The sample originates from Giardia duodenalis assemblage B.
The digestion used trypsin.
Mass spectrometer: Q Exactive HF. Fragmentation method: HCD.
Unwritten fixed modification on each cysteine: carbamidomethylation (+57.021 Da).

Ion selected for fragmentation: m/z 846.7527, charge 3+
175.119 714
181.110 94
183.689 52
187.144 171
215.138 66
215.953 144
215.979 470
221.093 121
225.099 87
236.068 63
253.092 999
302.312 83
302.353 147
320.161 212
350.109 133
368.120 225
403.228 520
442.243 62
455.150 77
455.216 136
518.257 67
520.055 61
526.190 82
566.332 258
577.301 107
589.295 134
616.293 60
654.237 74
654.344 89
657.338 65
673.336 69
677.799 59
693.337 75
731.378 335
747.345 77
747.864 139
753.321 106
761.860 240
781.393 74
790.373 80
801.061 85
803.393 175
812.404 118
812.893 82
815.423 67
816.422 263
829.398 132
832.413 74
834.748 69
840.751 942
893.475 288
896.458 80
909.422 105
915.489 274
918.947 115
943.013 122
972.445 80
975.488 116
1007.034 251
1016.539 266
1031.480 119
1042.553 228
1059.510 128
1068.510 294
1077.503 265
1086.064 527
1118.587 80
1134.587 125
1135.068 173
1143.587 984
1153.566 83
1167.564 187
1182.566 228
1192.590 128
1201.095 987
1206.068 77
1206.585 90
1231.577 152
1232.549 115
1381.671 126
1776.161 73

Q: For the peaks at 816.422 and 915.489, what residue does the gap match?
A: Observed 99.067, residue mass 99.068, matched to valine (V).

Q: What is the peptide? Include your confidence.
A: HDDSAQVRPAPGPGHTVNLADLDR - high

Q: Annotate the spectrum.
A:
253.092: b2
1201.095: y23++
1143.587: y22++
840.751: parent-H2O+++
175.119: y1
1086.064: y21++
403.228: y3
731.378: y14++
1068.510: b21++
893.475: y17++
915.489: y8
1016.539: y9
1077.503: b10
816.422: y7
1007.034: y19++
761.860: b15++
1182.566: b23++
1042.553: y20++
368.120: b3
803.393: b16-H2O++
1135.068: y22-NH3++
1231.577: b12
455.216: b8++
589.295: y5
350.109: b3-H2O
1059.510: b10-H2O
1192.590: y11-H2O
1134.587: y22-H2O++
943.013: y18++
975.488: b19++
918.947: b18++
577.301: y10++
753.321: b7
909.422: b8
654.344: y12++
225.099: a2
801.061: y23+++
526.190: b5
455.150: b4
693.337: b14++
654.237: b6
518.257: y4
815.423: y16++
616.293: b12++